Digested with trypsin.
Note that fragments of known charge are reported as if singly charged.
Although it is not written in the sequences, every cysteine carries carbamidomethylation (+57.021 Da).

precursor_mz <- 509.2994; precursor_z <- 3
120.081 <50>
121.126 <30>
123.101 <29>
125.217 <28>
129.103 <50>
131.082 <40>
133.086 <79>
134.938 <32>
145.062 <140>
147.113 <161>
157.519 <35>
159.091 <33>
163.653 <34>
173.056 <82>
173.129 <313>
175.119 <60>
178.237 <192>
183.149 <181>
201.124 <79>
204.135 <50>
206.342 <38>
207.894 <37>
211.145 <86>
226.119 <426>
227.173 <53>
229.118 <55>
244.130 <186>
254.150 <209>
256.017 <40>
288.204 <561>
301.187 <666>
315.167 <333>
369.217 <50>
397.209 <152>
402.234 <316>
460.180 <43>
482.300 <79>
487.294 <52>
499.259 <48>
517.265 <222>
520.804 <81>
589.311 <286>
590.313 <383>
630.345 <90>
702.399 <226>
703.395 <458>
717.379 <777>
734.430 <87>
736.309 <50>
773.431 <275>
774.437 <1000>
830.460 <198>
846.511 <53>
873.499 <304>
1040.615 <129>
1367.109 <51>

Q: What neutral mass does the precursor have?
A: Applying (m/z − 1.00728) × 3 yields 1524.876 Da.

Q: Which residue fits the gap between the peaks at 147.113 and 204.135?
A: Taking the difference yields 57.022, in agreement with glycine (G), residue mass 57.021.

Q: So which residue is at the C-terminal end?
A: Lysine [K].

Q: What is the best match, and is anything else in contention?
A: GTILTPLISLDTPGK (confidence 0.99)

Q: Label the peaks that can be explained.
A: {"717.379": "y7", "301.187": "y3", "402.234": "y4", "517.265": "y5", "254.150": "b3-18", "830.460": "y8", "147.113": "y1", "1040.615": "y10", "630.345": "y6", "520.804": "y10^2", "204.135": "y2", "129.103": "y1-18", "499.259": "y5-18", "131.082": "a2"}

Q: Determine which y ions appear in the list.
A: y1, y2, y3, y4, y5, y6, y7, y8 and y10.

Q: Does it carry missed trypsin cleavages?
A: Zero.